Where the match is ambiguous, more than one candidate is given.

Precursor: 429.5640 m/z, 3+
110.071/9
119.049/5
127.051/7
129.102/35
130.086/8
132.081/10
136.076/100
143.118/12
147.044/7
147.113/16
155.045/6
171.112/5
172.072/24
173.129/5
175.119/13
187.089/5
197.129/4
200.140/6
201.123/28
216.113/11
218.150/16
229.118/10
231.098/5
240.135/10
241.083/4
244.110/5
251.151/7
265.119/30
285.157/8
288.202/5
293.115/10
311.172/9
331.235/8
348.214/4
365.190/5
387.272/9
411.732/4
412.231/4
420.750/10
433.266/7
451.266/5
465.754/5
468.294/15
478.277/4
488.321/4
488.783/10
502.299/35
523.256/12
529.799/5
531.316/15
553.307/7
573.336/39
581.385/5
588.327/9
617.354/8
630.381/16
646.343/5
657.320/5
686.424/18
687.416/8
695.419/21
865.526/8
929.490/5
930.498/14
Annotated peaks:
m/z 147.11: y1 +K
m/z 218.15: y2 +A
m/z 331.24: y3 +L
m/z 468.29: y4 +H
m/z 695.42: y6 +NI
m/z 348.21: y6²⁺
m/z 865.53: y8 +GI
m/z 433.27: y8²⁺
m/z 293.12: b2 +YE
m/z 129.10: y1-H2O
m/z 130.09: y1-NH3
m/z 200.14: y2-H2O
m/z 201.12: y2-NH3
m/z 451.27: y4-NH3
m/z 488.78: y9-H2O²⁺
m/z 553.31: y10-H2O²⁺
m/z 265.12: a2
m/z 143.12: int. GI-CO
m/z 171.11: int. GI
m/z 251.15: int. IH
m/z 285.16: int. GIN
m/z 478.28: int. INIH
m/z 110.07: immonium H
m/z 136.08: immonium Y
Likeliest peptide: YEEGINIHLAK (0.99)
Modified residues: none
Formula: C58H91N15O18
Precursor error: +2.7 ppm
Matched intensity: 50%
Bond coverage: 7 of 10
Source protein: Cleavage stimulation factor subunit 3 (Cstf3, Q99LI7)
Residues whose order the peaks leave open: Y1-E2, G4-I5, N6-I7

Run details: The specimen is from Mus musculus. Conditions of this sample: material: primary myoblasts; genotype: floxed control (Tnf flox); time: 2 days differentiation; extract: nuclear protein fraction. Protease for the digest: trypsin. Spectra were acquired by HCD fragmentation; the instrument was Orbitrap Exploris 480.